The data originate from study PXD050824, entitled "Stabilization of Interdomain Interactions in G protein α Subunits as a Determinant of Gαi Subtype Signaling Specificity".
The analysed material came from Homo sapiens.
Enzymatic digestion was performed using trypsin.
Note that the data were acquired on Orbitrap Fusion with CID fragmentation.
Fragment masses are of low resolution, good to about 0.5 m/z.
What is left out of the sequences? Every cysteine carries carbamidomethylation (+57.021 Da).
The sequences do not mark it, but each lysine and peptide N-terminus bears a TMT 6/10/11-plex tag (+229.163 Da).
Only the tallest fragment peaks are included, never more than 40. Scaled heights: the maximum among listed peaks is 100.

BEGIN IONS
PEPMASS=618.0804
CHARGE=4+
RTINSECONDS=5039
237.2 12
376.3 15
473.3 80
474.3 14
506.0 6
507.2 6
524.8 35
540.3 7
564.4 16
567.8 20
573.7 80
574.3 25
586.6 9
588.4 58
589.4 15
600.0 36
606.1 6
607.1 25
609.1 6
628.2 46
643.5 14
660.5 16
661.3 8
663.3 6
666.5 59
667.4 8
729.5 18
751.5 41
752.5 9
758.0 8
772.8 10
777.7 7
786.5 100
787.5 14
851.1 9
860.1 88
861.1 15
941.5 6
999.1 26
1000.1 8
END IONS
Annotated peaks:
| m/z | ion |
|---|---|
| 376.3 | y1 |
| 473.3 | y2 |
| 237.2 | y2++ |
| 588.4 | y3 |
| 751.5 | y4 |
| 600.0 | b10++ |
| 643.5 | b11++ |
| 786.5 | b15++ |
| 860.1 | b16++ |
| 941.5 | b17++ |
| 999.1 | b18++ |
| 777.7 | b15-H2O++ |
| 851.1 | b16-H2O++ |
| 564.4 | b9++ or y8++ |
| 474.3 | y2 isotope |
| 589.4 | y3 isotope |
| 752.5 | y4 isotope |
ID: KSPGGAGGGASGDGGFYDPK (0.99)
Backbone bonds with an ion: 7 of 19
Source protein: Isoform Alpha of Nectin-2 (NECTIN2, Q92692-2)
Protein positions: 392-411
Organism: Homo sapiens
Observed mass: 2468.292 Da